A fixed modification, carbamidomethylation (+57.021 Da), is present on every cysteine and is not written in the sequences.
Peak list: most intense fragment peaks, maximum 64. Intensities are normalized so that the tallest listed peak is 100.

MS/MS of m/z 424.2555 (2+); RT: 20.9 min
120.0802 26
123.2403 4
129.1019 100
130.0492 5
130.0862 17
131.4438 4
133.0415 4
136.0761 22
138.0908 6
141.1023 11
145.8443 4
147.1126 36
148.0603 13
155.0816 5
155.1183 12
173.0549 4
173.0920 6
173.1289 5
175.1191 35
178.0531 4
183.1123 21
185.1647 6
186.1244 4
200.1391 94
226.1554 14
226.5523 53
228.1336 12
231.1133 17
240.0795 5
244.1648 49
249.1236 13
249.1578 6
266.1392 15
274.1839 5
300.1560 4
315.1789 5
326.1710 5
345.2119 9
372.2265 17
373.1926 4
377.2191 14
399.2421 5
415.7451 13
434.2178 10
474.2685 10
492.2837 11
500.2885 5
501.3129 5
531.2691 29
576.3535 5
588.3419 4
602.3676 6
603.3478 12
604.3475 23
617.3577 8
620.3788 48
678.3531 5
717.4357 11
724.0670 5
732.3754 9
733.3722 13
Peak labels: 147.1126 = y(1), 244.1648 = y(2), 345.2119 = y(3), 492.2837 = y(4), 620.3788 = y(5), 228.1336 = b(2), 604.3475 = b(5), 129.1019 = y(1)-H2O, 130.0862 = y(1)-NH3, 226.1554 = y(2)-H2O, 474.2685 = y(4)-H2O, 602.3676 = y(5)-H2O, 603.3478 = y(5)-NH3, 200.1391 = a(2), 576.3535 = a(5), 415.7451 = p-NH3++, 377.2191 = int KFT, 120.0802 = Imm-F
Suggested sequence: NIKFTPK, probability 0.98
Monoisotopic mass: 846.4963 Da
Precursor mass error: +0.1 ppm
Cleavages seen: 5 of 6
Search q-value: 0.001
Precursor neutral mass: 846.496 Da

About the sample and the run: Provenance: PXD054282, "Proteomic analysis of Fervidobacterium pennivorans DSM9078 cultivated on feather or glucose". Biological source: Fervidobacterium pennivorans DSM 9078. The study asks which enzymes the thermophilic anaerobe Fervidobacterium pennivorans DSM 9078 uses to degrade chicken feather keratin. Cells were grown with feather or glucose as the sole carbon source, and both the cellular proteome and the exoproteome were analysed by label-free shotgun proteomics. Recorded for this sample: strain: DSM 9078; genome: CP003260. The digest was prepared with trypsin. The measurements were made on Orbitrap Exploris 480.